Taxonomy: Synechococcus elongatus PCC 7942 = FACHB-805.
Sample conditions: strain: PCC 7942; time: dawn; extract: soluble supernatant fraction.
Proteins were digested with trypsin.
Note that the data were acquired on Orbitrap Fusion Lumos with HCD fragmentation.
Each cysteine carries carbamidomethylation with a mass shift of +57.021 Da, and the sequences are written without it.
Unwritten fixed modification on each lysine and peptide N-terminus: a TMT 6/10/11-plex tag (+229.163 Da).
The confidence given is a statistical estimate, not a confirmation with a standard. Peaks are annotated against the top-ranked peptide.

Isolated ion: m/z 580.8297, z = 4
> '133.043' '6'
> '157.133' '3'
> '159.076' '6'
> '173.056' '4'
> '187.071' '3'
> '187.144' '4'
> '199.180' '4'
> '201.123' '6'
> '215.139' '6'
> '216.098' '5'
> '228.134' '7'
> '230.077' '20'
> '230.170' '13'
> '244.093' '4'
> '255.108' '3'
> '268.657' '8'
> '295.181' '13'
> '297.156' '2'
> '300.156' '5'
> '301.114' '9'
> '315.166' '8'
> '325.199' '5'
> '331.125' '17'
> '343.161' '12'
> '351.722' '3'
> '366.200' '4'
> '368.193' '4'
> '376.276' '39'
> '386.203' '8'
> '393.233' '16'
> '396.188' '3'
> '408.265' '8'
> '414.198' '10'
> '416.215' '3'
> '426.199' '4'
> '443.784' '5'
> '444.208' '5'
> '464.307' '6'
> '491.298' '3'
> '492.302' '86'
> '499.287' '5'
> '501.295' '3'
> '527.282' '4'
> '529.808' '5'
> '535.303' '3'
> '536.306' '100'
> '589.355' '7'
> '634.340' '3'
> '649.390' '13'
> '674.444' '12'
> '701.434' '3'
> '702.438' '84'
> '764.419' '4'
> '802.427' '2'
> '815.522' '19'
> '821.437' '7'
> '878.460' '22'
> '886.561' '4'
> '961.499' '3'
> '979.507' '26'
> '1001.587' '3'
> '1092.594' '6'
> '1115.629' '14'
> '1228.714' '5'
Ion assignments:
133.04  immonium C(cam)
159.08  int(TG)
173.06  int(DG)
187.07  int(AD)
187.14  int(IT-CO)
215.14  int(IT)
216.10  int(TGG)
228.13  int(GGL)
230.08  int(DGG)
230.17  intact tag
244.09  int(ADG)
268.66  y2^2
300.16  int(IAD)
301.11  int(ADGG)
325.20  y3^2
331.13  int(TGGD)
343.16  int(DGGL)
376.28  y1
393.23  b1
464.31  a2
492.30  b2
536.31  y2
589.36  b3
649.39  y3
674.44  a4
702.44  b4
764.42  y4
815.52  b5
821.44  y5
878.46  y6
886.56  b6
961.50  y7-H2O
979.51  y7
1001.59  b7
1092.59  y8
1115.63  b9
1228.71  b10
Top hit: YVPIIADGGLITGGDICK
ID confidence: 99%
Next best: none in contention
Mods: only the fixed ones | Calculated monoisotopic mass: 2319.2914 Da | Intensity explained: 83% | Cleavages seen: 16 of 17 | Precursor neutral mass: 2319.290 Da | Residues the ladder does not order: none